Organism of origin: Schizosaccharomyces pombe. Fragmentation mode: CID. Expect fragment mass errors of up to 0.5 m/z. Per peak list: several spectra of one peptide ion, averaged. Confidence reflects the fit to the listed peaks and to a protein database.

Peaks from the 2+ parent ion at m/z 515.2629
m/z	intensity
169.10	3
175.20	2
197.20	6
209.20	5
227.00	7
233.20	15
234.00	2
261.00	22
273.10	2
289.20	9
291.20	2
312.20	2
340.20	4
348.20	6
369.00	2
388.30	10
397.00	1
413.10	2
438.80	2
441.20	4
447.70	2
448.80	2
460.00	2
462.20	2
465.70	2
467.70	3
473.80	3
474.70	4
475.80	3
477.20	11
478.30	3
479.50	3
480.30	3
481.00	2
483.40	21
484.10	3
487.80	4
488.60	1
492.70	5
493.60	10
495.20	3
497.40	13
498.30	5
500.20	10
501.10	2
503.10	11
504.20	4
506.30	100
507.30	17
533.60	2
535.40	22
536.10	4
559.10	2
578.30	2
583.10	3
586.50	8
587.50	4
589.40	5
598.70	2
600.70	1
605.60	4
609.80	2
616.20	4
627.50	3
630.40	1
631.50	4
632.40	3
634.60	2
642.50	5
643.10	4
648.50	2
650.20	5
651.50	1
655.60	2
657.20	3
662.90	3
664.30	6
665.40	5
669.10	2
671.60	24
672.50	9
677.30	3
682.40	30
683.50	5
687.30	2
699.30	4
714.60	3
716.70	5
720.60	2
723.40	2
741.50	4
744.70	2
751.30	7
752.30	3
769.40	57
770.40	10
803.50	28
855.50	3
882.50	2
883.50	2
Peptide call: M(ox)LSFFVNR 99%
Modifications: oxidation on M1 | Formula: C47H72N12O12S | Monoisotopic mass: 1028.5113 Da | Explained intensity: 42% | Backbone bonds with an ion: 6 of 7 | Organism: Schizosaccharomyces pombe
Ion assignments: 289.20 -> y2, 388.30 -> y3, 535.40 -> y4, 682.40 -> y5, 769.40 -> y6, 348.20 -> b3, 495.20 -> b4, 741.50 -> b6, 855.50 -> b7, 477.20 -> b4-H2O, 723.40 -> b6-H2O, 233.20 -> a2, 506.30 -> precursor-H2O(2+), 478.30 -> b4-H2O 13C, 683.50 -> y5 13C, 770.40 -> y6 13C